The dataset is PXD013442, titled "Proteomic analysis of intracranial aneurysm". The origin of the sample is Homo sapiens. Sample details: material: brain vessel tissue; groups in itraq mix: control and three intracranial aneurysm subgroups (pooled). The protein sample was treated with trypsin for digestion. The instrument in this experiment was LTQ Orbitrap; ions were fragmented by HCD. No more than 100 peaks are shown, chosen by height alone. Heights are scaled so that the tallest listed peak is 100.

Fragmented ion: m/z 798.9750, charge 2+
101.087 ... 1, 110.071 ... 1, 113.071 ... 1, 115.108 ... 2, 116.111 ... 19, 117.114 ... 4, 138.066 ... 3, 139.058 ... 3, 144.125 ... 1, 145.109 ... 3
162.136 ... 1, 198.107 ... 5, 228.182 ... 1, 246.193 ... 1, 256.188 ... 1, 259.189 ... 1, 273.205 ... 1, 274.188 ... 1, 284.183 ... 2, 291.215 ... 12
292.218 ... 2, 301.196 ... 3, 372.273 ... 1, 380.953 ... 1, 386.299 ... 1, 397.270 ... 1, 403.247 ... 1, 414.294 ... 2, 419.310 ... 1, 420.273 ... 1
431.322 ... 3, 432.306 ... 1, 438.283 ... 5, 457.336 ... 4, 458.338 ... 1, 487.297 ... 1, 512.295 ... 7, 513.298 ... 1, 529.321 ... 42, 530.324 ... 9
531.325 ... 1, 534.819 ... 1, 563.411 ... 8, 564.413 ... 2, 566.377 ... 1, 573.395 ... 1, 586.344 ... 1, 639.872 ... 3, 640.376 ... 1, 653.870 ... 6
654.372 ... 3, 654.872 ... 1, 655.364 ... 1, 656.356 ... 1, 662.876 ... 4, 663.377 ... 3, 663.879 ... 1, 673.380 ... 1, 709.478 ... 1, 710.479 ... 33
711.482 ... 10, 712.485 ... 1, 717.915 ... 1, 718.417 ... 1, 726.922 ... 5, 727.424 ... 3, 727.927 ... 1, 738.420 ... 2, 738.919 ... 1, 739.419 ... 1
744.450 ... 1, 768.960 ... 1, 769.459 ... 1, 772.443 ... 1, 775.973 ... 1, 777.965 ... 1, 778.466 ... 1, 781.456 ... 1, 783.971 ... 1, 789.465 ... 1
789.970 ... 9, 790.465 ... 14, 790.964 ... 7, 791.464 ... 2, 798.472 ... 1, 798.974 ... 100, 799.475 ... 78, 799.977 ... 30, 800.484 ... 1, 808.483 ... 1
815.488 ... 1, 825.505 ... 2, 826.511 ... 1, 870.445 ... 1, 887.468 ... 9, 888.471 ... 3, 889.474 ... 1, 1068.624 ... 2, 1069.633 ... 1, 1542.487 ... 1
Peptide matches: {"[iTRAQ4plex]-RLDGSVDFK[iTRAQ4plex]K[iTRAQ4plex]": 0.99}
Mods: an iTRAQ 4-plex tag on the N-terminus, an iTRAQ 4-plex tag on K9 and an iTRAQ 4-plex tag on K10
Calculated monoisotopic mass: 1595.9361 Da
Matched intensity: 85%
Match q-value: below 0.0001
Protein's organism: Homo sapiens
Fragment matches:
reporter 115.108
reporter 116.111
reporter 117.114
tag ion 145.109
y_1-18 273.205
y_1-17 274.188
y_1 291.215
y_1 isotope 292.218
a_2 386.299
b_2-17 397.270
b_2 414.294
internal-FK[iTRAQ4plex] 420.273
b_3-17 512.295
b_3-17 isotope 513.298
b_3 529.321
b_3 isotope 530.324
b_3 2nd isotope 531.325
y_7^2 534.819
y_2 563.411
y_2 isotope 564.413
b_4 586.344
y_9-18^2 639.872
y_9-18^2 isotope 640.376
b_9^2 653.870
b_9^2 isotope 654.372
b_9^2 2nd isotope 654.872
b_5-18 655.364
b_5 673.380
y_3 710.479
y_3 isotope 711.482
y_3 2nd isotope 712.485
a_6 744.450
b_6 772.443
precursor-18^2 789.970
precursor-17^2 790.465
precursor-17^2 isotope 790.964
precursor-17^2 2nd isotope 791.464
precursor^2 798.974
precursor^2 isotope 799.475
precursor^2 2nd isotope 799.977
precursor^2 3rd isotope 800.484
y_4-17 808.483
y_4 825.505
y_4 isotope 826.511
b_7-17 870.445
b_7 887.468
b_7 isotope 888.471
b_7 2nd isotope 889.474
y_7 1068.624
y_7 isotope 1069.633